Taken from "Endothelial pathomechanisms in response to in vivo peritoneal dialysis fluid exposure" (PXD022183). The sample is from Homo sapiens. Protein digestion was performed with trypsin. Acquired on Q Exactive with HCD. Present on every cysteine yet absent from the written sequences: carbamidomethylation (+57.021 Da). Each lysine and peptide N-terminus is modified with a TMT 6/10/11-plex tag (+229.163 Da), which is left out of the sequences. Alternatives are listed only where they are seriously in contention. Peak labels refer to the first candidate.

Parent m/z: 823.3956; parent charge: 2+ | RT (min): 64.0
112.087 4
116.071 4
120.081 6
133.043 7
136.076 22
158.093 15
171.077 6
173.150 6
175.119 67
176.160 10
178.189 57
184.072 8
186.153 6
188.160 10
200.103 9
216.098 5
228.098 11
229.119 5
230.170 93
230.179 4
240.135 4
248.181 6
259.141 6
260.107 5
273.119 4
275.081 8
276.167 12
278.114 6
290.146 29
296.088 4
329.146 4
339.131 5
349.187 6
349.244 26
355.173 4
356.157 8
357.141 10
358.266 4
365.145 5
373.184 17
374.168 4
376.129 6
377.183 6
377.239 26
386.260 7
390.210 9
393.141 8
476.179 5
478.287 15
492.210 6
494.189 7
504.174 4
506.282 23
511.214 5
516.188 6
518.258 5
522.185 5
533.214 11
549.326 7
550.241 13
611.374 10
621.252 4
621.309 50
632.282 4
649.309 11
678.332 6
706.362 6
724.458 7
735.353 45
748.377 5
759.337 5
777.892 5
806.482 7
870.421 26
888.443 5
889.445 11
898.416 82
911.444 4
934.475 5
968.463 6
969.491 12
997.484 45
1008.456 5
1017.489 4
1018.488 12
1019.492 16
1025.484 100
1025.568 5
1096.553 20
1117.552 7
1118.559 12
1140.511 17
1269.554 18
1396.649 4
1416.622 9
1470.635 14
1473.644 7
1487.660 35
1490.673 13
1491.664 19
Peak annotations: {"175.119": "y1 +R", "276.167": "y2 +T", "390.210": "y3 +N", "550.241": "y4 +C", "649.309": "y5 +V", "748.377": "y6 +V", "911.444": "y7 +Y", "968.463": "y8 +G", "1025.484": "y9 +G", "1140.511": "y10 +D", "1269.554": "y11 +E", "377.239": "b1 +F", "506.282": "b2 +E", "621.309": "b3 +D", "678.332": "b4 +G", "735.353": "b5 +G", "898.416": "b6 +Y", "997.484": "b7 +V", "1096.553": "b8 +V", "158.093": "y1-NH3", "259.141": "y2-NH3", "373.184": "y3-NH3", "533.214": "y4-NH3", "632.282": "y5-NH3", "1008.456": "y9-NH3", "349.244": "a1", "478.287": "a2", "870.421": "a6", "969.491": "a7", "216.098": "internal-NT", "260.107": "internal-VC", "275.081": "internal-CN", "278.114": "internal-GGY", "376.129": "internal-CNT", "377.183": "internal-GGYV", "393.141": "internal-DGGY", "112.087": "Imm-R-NH3", "120.081": "Imm-F", "133.043": "Imm-C(cam)", "136.076": "Imm-Y", "230.170": "intact tag"}
Sequences that fit:
1) FEDGGYVVCNTR (prob. 99%)
PTMs: only the fixed ones | Chemical formula: C68[13C]4H109N18[15N]O23S | Calculated monoisotopic mass: 1644.7769 Da | Error: -0.2 ppm | Explained intensity: 63% | Backbone bonds with an ion: 11 of 11 | Residues whose order the peaks leave open: none